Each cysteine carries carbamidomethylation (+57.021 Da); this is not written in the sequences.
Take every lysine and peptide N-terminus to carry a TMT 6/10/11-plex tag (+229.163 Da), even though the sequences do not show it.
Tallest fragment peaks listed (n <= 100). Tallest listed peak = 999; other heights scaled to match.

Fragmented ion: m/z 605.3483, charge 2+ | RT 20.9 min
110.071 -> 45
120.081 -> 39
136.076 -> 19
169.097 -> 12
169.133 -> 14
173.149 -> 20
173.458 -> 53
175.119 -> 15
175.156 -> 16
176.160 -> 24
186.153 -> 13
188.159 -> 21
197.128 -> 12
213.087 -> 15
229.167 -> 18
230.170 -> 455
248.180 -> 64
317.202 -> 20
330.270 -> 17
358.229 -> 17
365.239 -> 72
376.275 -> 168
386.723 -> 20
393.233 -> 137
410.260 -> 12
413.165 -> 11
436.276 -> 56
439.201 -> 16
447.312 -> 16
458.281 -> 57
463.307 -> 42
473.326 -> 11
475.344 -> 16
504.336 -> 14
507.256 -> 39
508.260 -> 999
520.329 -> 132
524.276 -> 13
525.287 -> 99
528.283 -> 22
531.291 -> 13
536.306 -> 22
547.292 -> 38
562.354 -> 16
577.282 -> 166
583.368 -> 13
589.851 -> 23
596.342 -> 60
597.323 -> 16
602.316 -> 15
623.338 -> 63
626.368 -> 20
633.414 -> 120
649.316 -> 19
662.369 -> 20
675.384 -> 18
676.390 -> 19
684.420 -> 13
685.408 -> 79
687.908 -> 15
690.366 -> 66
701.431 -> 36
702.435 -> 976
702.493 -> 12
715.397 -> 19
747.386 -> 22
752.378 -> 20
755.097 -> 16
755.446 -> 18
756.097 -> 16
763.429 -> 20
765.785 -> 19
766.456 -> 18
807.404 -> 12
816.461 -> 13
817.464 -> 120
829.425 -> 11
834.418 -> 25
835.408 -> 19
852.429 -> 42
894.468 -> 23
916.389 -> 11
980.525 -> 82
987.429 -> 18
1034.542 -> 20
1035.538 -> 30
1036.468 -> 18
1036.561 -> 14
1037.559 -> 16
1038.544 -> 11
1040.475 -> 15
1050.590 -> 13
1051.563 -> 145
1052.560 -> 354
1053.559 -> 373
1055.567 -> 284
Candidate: AEM(+15.99)IGSK [fairly high, 90%]
Mods: oxidation on M3 | Elemental formula: C46[13C]8H94N10[15N]2O16S | Calculated monoisotopic mass: 1208.6841 Da | Explained intensity: 20% | Bond coverage: 4 of 6 | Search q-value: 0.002 | Protein match: IgGFc-binding protein (FCGBP, Q9Y6R7) | Position in protein: 96-102 | Organism: Homo sapiens | Neutral mass: 1208.682 Da | Order taken from the database: A1-M3
Annotation: y1 at 376.275 | y2 at 463.307 | y3 at 520.329 | y4 at 633.414 | b3 at 577.282 | b4 at 690.366 | b5 at 747.386 | b6 at 834.418 | y5-NH3 at 763.429 | b4-CH4SO at 626.368 | a4 at 662.369 | parent-H2O^2 at 596.342 | whole tag at 230.170
Looks chimeric with: GAPM(+15.99)LLAENCSPGPR (3+), giving y1 at 175.119 | b2 at 358.229 | b4 at 602.316 | b5 at 715.397 | y8 at 916.389 | y9 at 987.429

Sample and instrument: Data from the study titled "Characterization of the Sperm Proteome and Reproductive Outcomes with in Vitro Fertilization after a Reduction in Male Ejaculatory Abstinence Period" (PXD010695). Taxon: Homo sapiens. The sample: material: sperm from semen; clinical group: normal. enzyme=trypsin. Mass spectrometer Orbitrap Fusion, fragmentation HCD.